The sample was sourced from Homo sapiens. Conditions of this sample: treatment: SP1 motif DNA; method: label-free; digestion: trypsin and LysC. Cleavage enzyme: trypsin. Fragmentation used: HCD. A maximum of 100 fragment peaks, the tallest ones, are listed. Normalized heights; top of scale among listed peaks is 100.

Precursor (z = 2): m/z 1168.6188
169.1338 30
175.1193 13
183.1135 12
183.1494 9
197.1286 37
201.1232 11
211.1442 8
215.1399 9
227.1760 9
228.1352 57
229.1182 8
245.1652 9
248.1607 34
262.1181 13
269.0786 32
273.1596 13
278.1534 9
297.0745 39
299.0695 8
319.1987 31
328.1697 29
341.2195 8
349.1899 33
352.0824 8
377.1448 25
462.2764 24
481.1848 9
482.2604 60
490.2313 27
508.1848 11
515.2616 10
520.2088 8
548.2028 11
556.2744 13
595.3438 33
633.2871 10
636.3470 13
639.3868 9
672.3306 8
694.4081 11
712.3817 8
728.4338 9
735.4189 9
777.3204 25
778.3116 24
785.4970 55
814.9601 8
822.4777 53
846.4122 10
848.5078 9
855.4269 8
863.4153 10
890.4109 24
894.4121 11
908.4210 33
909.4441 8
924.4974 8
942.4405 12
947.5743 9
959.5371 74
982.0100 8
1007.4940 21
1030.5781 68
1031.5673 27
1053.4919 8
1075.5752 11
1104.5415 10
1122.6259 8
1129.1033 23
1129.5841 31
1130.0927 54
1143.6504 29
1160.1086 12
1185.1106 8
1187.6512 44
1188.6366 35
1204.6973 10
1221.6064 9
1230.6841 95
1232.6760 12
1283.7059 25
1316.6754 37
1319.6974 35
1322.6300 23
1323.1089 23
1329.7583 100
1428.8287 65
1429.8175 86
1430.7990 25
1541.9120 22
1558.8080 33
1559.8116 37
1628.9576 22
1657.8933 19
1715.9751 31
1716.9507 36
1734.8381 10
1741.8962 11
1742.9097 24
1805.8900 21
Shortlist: {"INFDMSSLVVSLAHGAVIYATK": "99%"}
PTMs: none
Precursor mass error: -0.7 ppm
Matched intensity: 44%
Protein: DNA-directed RNA polymerase I subunit RPA1 (POLR1A, O95602)
Protein positions: 1536-1557
Assignments:
ion	m/z
y2	248.1607
y3	319.1987
y4	482.2604
y5	595.3438
y6	694.4081
y8	822.4777
y9	959.5371
y10	1030.5781
y11	1143.6504
y12	1230.6841
y13	1329.7583
y14	1428.8287
y15	1541.9120
y16	1628.9576
y16²⁺	814.9601
y17	1715.9751
b2	228.1352
b4	490.2313
b8	908.4210
b9	1007.4940
b17	1741.8962
b7-H2O	777.3204
b7-NH3	778.3116
b8-H2O	890.4109
precursor-NH3²⁺	1160.1086
int(SL-H2O)	183.1135
int(SL)	201.1232
int(NF)	262.1181
int(GAVI)	341.2195
int(NFD)	377.1448
int(NFDM)	508.1848